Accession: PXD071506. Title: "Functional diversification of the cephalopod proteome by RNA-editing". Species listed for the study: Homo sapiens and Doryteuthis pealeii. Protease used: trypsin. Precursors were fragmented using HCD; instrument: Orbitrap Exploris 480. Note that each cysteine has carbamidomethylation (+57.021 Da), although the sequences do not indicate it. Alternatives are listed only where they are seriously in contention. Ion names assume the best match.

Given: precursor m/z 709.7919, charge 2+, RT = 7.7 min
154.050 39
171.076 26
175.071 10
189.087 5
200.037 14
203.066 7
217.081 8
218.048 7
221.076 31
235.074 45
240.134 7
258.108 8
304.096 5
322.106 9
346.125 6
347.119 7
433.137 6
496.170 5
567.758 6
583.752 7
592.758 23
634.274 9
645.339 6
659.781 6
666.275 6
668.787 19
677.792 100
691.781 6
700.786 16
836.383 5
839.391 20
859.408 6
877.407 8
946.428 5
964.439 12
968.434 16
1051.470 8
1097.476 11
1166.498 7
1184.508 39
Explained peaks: 171.076 = b2-CH4SO, 175.071 = internal SS, 189.087 = internal SE-CO, 203.066 = y2-H2O, 217.081 = internal SE, 221.076 = y2, 235.074 = b2, 258.108 = b3-CH4SO, 304.096 = b3-H2O, 322.106 = b3, 346.125 = internal SEE, 347.119 = y4-H2O, 433.137 = b4-H2O, 496.170 = y5, 583.752 = y11-H2O(2+), 592.758 = y11(2+), 634.274 = y12-CH4SO(2+), 666.275 = y12(2+), 677.792 = prec-CH4SO(2+), 700.786 = prec-H2O(2+), 836.383 = b7, 839.391 = y8, 968.434 = y9, 1097.476 = y10, 1166.498 = y11-H2O, 1184.508 = y11
Candidate sequences:
1) SM(ox)SEEKKSMGSSD, confident
Modified residues: oxidation on M2; Monoisotopic mass: 1417.5701 Da; Error: -0.6 ppm; Bond coverage: 8 of 12; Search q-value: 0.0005